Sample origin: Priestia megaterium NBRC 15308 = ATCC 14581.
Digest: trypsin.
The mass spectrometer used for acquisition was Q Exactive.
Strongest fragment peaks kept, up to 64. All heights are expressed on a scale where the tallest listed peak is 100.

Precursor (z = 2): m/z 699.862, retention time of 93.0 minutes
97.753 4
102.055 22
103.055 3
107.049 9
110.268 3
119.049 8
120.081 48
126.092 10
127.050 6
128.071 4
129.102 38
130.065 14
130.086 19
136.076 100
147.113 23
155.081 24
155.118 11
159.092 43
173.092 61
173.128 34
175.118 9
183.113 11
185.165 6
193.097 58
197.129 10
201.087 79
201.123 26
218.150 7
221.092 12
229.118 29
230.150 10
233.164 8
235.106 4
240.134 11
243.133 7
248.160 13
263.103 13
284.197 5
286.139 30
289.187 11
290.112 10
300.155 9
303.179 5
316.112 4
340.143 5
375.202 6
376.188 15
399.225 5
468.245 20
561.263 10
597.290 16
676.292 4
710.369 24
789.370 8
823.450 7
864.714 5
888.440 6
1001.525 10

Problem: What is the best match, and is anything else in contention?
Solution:
#1 AEIDFIIEGYTK | firm

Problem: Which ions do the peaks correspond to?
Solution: 102.055 is imm(E); 120.081 is imm(F); 129.102 is y1-H2O; 130.086 is y1-NH3; 136.076 is imm(Y); 147.113 is y1; 173.092 is a2; 193.097 is internal GY-CO; 201.087 is b2; 201.123 is internal ID-CO; 221.092 is internal GY; 229.118 is internal ID; 230.150 is y2-H2O; 235.106 is internal DF-CO; 243.133 is internal EI; 248.160 is y2; 263.103 is internal DF; 300.155 is internal IEG; 376.188 is internal IDF; 468.245 is y4; 597.290 is y5; 710.369 is y6; 823.450 is y7

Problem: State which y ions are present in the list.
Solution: y1, y2, y4, y5, y6 and y7.

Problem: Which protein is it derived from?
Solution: Pyrimidine-nucleoside phosphorylase (pdp, A0A0B6ADV4), residues 19 to 30.

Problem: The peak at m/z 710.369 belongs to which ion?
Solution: The peak at m/z 710.369 is y6: the last 6 residues (IEGYTK), charge 1+.